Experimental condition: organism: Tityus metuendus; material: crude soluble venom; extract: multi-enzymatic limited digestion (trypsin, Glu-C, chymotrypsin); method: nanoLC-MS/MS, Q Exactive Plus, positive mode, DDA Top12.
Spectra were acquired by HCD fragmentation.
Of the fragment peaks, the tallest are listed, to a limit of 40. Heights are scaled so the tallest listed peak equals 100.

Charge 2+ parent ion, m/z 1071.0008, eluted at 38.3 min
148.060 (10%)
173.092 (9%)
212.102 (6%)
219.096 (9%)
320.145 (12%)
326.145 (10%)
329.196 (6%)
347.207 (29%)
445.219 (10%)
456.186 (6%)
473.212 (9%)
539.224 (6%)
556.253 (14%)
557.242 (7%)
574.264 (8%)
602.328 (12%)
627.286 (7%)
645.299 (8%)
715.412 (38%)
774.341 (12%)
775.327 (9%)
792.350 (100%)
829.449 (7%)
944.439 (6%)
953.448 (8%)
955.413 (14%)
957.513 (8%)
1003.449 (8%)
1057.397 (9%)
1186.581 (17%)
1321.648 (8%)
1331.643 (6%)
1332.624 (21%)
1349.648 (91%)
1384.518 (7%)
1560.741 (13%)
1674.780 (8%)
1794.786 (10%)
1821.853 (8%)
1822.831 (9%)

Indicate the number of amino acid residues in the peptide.
Number of residues: 20.

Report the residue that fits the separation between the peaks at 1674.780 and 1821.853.
The difference is 147.073, which corresponds to phenylalanine (F), residue mass 147.068.

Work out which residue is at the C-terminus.
Glutamate, i.e. E.

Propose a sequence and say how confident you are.
KAFPSAINQDNYPNGGFTAE 99%

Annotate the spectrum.
ion	m/z
y1	148.060
y2	219.096
y3	320.145
y8	792.350
y9	955.413
y17	1794.786
b3	347.207
b6	602.328
b7	715.412
b8	829.449
b9	957.513
b11	1186.581
b12	1349.648
b14	1560.741
b16	1674.780
b17	1821.853
y8-H2O	774.341
y8-NH3	775.327
b3-H2O	329.196
b12-H2O	1331.643
b12-NH3	1332.624
b18-NH3++	953.448
a12	1321.648
TA internal	173.092
PN internal	212.102
PNGG internal	326.145
PNGGF internal	473.212
PNGGFT internal	574.264

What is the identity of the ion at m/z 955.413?
m/z 955.413 is labelled y9, which refers to the last 9 residues (YPNGGFTAE), charge 1+.

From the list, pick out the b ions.
b3, b6, b7, b8, b9, b11, b12, b14, b16 and b17.